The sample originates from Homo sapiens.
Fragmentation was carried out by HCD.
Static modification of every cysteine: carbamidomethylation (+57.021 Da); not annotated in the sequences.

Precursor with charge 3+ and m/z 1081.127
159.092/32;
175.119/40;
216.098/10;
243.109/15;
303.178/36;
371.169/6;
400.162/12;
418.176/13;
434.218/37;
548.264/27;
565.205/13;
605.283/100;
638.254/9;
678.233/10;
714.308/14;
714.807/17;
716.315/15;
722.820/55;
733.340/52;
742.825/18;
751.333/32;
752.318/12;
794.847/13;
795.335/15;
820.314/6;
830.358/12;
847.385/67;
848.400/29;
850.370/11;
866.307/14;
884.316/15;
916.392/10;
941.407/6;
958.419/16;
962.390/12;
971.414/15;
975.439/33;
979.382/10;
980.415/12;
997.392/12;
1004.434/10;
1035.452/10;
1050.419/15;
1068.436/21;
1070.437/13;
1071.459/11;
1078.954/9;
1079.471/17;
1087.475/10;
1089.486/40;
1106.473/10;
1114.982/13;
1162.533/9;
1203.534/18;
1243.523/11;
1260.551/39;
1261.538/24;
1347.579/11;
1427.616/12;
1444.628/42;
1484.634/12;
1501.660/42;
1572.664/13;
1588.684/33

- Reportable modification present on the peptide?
  Yes - oxidation on M5.

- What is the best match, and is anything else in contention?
  SSWGM[+15.9949]MGMLASQQNQSGPSGNNQNQGNMQR
ID confidence: 90%
Alternatives: SSWGMM[+15.9949]GMLASQQNQSGPSGNNQNQGNMQR (10%)

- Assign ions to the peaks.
  y1+ at 175.12, y2+ at 303.18, y3+ at 434.22, y4+ at 548.26, y5+ at 605.28, y6+ at 733.34, y7+ at 847.39, y8+ at 975.44, y9+ at 1089.49, y10+ at 1203.53, y11+ at 1260.55, y12+ at 1347.58, y13+ at 1444.63, y13++ at 722.82, y14+ at 1501.66, y14++ at 751.33, y15+ at 1588.68, y15++ at 794.85, y20++ at 1087.48, b4+ at 418.18, b5+ at 565.21, b8+ at 884.32, b9+ at 997.39, b10+ at 1068.44, y6-NH3+ at 716.32, y7-NH3+ at 830.36, y8-NH3+ at 958.42, y11-NH3+ at 1243.52, y13-NH3+ at 1427.62, y13-NH3++ at 714.31, y14-NH3+ at 1484.63, y14-NH3++ at 742.83, y16-NH3++ at 850.37, y18-NH3++ at 971.41, y19-NH3++ at 1035.45, y20-NH3++ at 1078.95, b4-H2O+ at 400.16, b6-H2O+ at 678.23, b8-CH4SO+ at 820.31, b8-H2O+ at 866.31, b9-H2O+ at 979.38, b10-CH4SO+ at 1004.43, b10-H2O+ at 1050.42, int SQ at 216.10, int QN at 243.11, int QQN at 371.17, immonium W at 159.09, y13-NH3++ iso1 at 714.81

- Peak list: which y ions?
  y1, y2, y3, y4, y5, y6, y7, y8, y9, y10, y11, y12, y13, y14, y15 and y20.